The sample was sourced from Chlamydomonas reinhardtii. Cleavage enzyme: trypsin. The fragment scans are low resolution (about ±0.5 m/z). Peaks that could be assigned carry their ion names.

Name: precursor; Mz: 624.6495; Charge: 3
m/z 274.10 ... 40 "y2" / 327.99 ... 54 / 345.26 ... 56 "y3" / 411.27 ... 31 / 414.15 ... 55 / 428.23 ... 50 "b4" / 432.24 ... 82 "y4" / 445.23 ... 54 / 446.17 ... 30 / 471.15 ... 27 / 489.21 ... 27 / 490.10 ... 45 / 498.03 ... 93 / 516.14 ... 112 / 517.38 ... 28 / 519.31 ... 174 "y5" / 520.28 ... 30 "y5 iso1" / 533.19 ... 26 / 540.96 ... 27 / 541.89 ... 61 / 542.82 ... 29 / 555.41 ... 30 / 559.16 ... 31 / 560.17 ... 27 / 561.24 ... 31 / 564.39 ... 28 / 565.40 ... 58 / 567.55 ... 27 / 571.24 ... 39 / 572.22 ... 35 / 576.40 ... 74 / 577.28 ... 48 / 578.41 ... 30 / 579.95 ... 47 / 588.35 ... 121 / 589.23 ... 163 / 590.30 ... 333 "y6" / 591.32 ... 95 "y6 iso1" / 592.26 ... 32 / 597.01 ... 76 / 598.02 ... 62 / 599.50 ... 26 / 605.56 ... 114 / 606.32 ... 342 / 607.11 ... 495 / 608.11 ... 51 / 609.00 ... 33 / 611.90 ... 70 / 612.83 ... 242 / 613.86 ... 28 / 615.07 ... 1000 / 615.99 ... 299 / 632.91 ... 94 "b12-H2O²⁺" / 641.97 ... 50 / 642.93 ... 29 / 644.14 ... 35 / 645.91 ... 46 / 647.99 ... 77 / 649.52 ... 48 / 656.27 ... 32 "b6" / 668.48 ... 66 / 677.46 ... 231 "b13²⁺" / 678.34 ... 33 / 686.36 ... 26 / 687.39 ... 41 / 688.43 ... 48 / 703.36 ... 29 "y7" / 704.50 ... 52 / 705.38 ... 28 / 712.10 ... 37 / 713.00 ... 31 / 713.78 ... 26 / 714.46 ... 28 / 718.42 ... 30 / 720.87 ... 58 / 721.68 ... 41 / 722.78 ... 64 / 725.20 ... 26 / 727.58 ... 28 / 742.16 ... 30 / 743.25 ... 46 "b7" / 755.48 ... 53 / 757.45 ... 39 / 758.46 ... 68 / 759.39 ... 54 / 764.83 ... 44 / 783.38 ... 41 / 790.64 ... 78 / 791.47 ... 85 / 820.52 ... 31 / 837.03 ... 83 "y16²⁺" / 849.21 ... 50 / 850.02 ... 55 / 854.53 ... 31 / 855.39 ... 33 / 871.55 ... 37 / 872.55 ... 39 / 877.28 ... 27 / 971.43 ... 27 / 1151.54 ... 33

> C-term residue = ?
That is arginine (R).

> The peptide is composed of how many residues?
Its length is 18 residues.

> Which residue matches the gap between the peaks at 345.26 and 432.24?
The spacing comes out at 86.98. That corresponds to serine (S), residue mass 87.03.

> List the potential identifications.
QAPMPMSPLESLASSAVR [99%]

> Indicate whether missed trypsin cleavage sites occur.
It has none.

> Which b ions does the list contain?
b4, b6, b7 and b13.

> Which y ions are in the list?
y2, y3, y4, y5, y6, y7 and y16.